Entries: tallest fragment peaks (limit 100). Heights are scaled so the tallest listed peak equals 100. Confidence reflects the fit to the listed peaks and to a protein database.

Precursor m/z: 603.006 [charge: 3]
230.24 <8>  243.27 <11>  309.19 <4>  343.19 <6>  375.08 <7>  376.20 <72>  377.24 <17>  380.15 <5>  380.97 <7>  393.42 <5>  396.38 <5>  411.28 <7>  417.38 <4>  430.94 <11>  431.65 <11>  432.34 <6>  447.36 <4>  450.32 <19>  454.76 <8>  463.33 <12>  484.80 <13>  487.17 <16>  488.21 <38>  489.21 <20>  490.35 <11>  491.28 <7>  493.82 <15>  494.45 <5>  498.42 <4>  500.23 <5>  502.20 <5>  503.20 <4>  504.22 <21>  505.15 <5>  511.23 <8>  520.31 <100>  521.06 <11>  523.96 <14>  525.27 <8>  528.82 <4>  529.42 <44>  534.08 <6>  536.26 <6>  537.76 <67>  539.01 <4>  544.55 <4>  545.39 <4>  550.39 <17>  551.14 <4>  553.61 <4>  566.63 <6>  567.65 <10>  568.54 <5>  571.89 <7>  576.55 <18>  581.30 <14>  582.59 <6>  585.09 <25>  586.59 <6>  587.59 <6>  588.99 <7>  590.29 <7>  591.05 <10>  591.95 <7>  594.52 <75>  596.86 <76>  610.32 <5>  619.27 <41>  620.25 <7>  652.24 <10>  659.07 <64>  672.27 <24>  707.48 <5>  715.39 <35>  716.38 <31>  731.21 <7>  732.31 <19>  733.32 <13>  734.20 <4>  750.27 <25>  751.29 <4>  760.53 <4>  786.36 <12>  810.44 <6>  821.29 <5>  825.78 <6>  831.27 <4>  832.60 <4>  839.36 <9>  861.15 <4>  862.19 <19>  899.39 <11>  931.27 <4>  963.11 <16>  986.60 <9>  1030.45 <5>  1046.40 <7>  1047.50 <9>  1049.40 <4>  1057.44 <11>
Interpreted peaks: y1 +K[TMT6plex] 376.20, y2 +Q 504.22, y3 +D 619.27, y4 +M 750.27, y5 +A 821.29, y6(2+) +S 454.76, y7(2+) +L 511.23, b5 786.36, b6 +L 899.39, b6(2+) 450.32, b7 +S 986.60, b7(2+) 493.82, b8 +A 1057.44, b8(2+) 529.42, b9(2+) +M 594.52, b10(2+) +D 652.24, y2-NH3 487.17, y4-H2O 732.31, b7-H2O(2+) 484.80, b8-H2O(2+) 520.31, parent-H2O(3+) 596.86, y1 isotope 377.24, y2 isotope 505.15, y3 isotope 620.25, y4 isotope 751.29
Peptide: [TMT6plex]-VSELQLSAMDQK[TMT6plex] (confidence 99%)
Mods: a TMT 6/10/11-plex tag on the N-terminus and a TMT 6/10/11-plex tag on K12
Chemical formula: C72[13C]8H137N17[15N]2O25S
Calculated mass: 1805.9963 Da
Matched intensity: 45%
Bonds covered: 7 of 11
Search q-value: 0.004
Source protein: Mitotic spindle assembly checkpoint protein MAD1 (Mad1l1, Q9WTX8)
Protein positions: 166-177
Protein's organism: Mus musculus
Neutral mass: 1805.996 Da
Residues the ladder does not order: V1-Q5

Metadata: Source organism: Mus musculus. Digest: trypsin. The peptide ions were fragmented by CID. Fragment masses are of low resolution, good to about 0.5 m/z.